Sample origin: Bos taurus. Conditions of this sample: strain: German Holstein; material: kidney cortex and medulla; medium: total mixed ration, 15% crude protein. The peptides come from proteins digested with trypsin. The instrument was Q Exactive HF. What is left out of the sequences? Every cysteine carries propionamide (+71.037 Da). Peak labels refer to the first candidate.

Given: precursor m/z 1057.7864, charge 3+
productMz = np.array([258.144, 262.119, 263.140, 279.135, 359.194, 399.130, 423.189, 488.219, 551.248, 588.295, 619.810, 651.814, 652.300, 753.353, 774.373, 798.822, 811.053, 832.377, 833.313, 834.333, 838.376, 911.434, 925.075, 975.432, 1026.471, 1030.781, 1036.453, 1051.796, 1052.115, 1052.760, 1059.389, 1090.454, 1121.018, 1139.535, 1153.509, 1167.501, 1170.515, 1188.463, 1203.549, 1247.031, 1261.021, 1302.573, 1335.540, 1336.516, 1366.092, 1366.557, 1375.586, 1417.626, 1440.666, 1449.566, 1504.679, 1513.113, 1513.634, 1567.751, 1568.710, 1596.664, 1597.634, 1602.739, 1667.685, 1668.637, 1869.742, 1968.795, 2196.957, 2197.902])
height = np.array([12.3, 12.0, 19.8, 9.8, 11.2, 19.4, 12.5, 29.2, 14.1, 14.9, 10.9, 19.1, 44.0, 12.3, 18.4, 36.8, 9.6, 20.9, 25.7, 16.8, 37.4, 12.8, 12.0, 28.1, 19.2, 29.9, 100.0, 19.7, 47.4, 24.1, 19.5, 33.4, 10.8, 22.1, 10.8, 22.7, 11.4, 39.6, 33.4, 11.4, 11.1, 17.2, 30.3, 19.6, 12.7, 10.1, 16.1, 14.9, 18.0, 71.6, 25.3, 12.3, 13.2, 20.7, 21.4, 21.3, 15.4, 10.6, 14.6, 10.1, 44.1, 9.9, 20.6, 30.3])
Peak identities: y3 +M[Oxidation]EK (423.189); y4 +Q (551.248); y5 +T (652.300); y6 +W (838.376); y7 +H (975.432); y7²⁺ (488.219); y8 +D (1090.454); y9 +L (1203.549); y10²⁺ +V (651.814); y11 +D (1417.626); y12 +S (1504.679); y22³⁺ (925.075); b3 +WN[Ammonia-loss]D (399.130); b6 +YDR (833.313); b9 +PEE (1188.463); b10 +F (1335.540); b11 +N (1449.566); b12 +F (1596.664); b12²⁺ (798.822); b13 +A (1667.685); b13²⁺ (834.333); b15 +SD (1869.742); b16 +V (1968.795); b18 +LD (2196.957); b19²⁺ +H (1167.501); b24²⁺ (1513.113); y2-H2O (258.144); y3-CH4SO (359.194); y5-CH4SO (588.295); y6-CH4SO (774.373); y7-CH4SO (911.434); y10-CH4SO²⁺ (619.810); y12-CH4SO (1440.666); b22-H2O²⁺ (1366.092); b22-NH3²⁺ (1366.557); prec-CH4SO³⁺ (1036.453); prec-H2O³⁺ (1051.796); prec-NH3³⁺ (1052.115); internal FN (262.119)
Peptide candidates:
  WN[Ammonia-loss]DYDRPEEFNFASDVLDHWTQM[Oxidation]EK [favoured]
Observed mass: 3170.337 Da